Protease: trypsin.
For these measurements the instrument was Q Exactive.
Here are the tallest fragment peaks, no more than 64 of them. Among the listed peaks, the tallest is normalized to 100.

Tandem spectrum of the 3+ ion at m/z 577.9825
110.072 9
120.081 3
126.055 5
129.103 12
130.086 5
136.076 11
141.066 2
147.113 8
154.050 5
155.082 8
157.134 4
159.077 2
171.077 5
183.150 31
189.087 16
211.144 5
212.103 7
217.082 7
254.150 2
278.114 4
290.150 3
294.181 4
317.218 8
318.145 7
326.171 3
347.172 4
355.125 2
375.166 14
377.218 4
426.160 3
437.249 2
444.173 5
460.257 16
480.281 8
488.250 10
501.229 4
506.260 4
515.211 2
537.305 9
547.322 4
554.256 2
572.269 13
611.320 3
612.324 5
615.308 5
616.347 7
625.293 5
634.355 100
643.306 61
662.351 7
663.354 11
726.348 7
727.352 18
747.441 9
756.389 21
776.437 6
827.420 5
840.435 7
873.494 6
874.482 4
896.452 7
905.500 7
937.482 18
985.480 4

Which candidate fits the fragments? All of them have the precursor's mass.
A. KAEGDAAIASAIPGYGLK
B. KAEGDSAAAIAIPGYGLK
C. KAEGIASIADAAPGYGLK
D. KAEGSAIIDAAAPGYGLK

Candidate A. b and y ions that find a matching peak: 14 for A, 9 for B, 6 for C and 6 for D.

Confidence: 99%
Fragment ions: 129.10: y1-H2O, 130.09: y1-NH3, 136.08: imm(Y), 141.07: int(AS-H2O), 147.11: y1, 155.08: int(PG), 159.08: int(AS), 183.15: int(IP-CO), 211.14: int(IP), 278.11: int(GYG), 317.22: y3, 318.15: int(PGY), 375.17: int(PGYG), 480.28: y4, 488.25: int(PGYGL), 501.23: b5, 537.31: y5, 554.26: b6-H2O, 572.27: b6, 615.31: a7, 616.35: y13²⁺, 625.29: b7-H2O, 634.36: y6, 643.31: b7, 747.44: y7, 756.39: b8, 827.42: b9, 896.45: b10-H2O, 905.50: y9, 985.48: b11